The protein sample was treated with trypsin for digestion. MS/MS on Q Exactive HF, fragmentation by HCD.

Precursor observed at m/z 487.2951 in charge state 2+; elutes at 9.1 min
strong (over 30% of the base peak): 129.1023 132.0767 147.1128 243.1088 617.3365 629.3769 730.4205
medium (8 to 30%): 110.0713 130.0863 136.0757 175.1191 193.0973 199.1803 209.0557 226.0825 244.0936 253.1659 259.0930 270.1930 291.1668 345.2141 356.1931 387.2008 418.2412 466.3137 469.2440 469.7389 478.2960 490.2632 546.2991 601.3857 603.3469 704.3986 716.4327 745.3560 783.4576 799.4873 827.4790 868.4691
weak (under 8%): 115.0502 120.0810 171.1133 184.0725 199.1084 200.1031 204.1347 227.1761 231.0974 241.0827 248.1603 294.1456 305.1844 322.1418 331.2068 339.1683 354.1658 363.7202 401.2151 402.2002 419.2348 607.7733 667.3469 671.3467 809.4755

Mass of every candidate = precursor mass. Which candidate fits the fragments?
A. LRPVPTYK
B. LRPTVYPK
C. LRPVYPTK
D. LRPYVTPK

Chosen: C (LRPVYPTK). Matches (b and y ions) = 5 for A, 5 for B, 9 for C and 7 for D.

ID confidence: firm
Labelled peaks: 147.1128 y1, 248.1603 y2, 345.2141 y3, 704.3986 y6, 270.1930 b2, 466.3137 b4, 629.3769 b5, 363.7202 b6++, 827.4790 b7, 129.1023 y1-H2O, 130.0863 y1-NH3, 490.2632 y4-H2O, 253.1659 b2-NH3, 809.4755 b7-H2O, 601.3857 a5, 799.4873 a7, 136.0757 imm(Y)